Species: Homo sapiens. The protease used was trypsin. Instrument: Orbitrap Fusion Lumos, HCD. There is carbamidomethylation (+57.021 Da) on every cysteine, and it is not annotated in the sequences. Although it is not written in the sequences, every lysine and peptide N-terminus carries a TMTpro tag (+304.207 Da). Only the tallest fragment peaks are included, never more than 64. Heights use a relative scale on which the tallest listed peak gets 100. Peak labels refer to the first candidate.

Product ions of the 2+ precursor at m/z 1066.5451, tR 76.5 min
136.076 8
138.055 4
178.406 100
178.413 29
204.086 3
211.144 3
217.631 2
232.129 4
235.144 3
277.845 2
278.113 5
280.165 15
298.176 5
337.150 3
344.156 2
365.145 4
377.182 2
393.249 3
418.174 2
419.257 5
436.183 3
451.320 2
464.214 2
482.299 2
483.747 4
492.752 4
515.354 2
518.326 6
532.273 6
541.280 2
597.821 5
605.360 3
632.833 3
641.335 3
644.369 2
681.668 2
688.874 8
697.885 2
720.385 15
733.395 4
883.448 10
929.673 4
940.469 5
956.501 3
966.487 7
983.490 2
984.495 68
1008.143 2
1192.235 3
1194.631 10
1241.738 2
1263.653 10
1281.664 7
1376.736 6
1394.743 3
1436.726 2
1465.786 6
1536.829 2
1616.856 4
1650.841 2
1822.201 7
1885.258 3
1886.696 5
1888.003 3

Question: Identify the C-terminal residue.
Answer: N = asparagine.

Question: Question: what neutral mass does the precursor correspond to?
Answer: A neutral mass of 2131.076 Da follows from (m/z − 1.00728) × 2.

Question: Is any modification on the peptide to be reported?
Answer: No, nothing to report.

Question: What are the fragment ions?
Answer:
mz,ion
136.076,immonium Y
232.129,y2
278.113,int(GGY)
280.165,int(PLS-H2O)
298.176,int(PLS)
365.145,int(SGGY)
377.182,y3-H2O
419.257,b1
482.299,int(PLSLA)
518.326,b2
605.360,b3
720.385,b4
883.448,b5
956.501,a6
966.487,b6-H2O
984.495,b6
1194.631,b8
1263.653,b9-H2O
1281.664,b9
1376.736,b10-H2O
1394.743,b10
1465.786,b11
1536.829,b12

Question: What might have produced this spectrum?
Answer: NVSDYTPLSLAASGGYVN
Probability: 99%

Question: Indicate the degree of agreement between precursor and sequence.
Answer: By calculation the m/z is 1066.5452, which means an error of -0.1 ppm.

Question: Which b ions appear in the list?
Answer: b1, b2, b3, b4, b5, b6, b8, b9, b10, b11 and b12.

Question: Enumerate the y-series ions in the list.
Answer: y2.